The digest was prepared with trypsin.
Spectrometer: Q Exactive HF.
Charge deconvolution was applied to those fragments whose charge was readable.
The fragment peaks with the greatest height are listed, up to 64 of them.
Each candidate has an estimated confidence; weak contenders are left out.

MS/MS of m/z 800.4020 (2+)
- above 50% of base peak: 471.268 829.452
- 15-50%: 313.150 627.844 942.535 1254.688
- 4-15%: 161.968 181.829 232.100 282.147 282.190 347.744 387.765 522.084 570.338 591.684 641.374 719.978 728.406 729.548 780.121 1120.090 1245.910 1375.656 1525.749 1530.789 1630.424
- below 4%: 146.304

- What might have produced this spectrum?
  EESPSQLTSAVPAQR, probability 0.99

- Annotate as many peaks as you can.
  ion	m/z
PSQ internal	313.150
y4	471.268
y5	570.338
y12^2	627.844
y6	641.374
y7	728.406
y8	829.452
y9	942.535
y12	1254.688

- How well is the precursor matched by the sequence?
  The error is -0.4 ppm, given a calculated m/z of 800.4023.

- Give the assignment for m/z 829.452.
  The ion at m/z 829.452 is y8, corresponding to the last 8 residues (TSAVPAQR), charge 1+.